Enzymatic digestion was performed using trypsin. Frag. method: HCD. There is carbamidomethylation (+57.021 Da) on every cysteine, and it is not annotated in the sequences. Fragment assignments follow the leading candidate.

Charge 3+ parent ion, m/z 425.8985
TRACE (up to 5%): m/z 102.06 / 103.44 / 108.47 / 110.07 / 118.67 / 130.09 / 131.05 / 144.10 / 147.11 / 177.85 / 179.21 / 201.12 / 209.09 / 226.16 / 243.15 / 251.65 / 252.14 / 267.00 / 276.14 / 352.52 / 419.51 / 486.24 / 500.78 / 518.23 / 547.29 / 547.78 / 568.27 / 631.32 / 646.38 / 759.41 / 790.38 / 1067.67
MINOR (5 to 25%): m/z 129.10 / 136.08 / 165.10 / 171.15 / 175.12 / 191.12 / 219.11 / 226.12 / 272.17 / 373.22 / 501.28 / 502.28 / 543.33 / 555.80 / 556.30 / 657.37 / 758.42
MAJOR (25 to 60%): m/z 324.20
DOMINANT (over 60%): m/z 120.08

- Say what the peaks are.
  120.08 (imm F), 556.30 (y10-NH3^2), 373.22 (y3), 758.42 (y7), 272.17 (y2), 543.33 (y5), 657.37 (y6), 175.12 (y1), 555.80 (y10-H2O^2), 276.14 (b2), 500.78 (y9^2), 243.15 (internal NK)

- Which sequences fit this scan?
  FQNKTNGITPR (prob. 99%)

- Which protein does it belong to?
  Glycogen phosphorylase, brain form (PYGB, P11216), residues 480 to 490 (not unique: other genes encoding it, 2).